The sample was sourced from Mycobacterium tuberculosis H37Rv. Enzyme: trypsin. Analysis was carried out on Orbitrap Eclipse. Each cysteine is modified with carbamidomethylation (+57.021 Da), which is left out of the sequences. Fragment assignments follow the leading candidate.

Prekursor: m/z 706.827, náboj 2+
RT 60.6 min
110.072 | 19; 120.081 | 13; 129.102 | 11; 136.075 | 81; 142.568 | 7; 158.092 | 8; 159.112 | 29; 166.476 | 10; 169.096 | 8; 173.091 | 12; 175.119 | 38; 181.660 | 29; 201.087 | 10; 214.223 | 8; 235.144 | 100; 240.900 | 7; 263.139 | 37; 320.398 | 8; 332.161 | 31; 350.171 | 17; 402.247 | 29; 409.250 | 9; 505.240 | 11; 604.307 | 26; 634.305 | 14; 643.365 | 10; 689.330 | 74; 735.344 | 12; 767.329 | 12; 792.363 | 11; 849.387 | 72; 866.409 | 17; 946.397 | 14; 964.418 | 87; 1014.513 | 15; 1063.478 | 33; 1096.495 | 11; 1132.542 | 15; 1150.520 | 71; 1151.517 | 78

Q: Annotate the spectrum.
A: imm Y = 136.075, y1-NH3 = 158.092, y1 = 175.119, a2 = 235.144, b2 = 263.139, b3-H2O = 332.161, b3 = 350.171, y3 = 402.247, y5 = 604.307, y6 = 735.344, y7 = 792.363, y8 = 849.387, y9-H2O = 946.397, y9 = 964.418, y10 = 1063.478, y11 = 1150.520, y11 13C = 1151.517

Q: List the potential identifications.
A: YVSVDGGMSDNIR, secure

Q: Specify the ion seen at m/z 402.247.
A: The annotation at m/z 402.247 is y3, which stands for the last 3 residues (NIR), charge 1+.

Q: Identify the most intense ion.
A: mz=235.144; ion=a2; description=the first 2 residues (YV), charge 1+, minus CO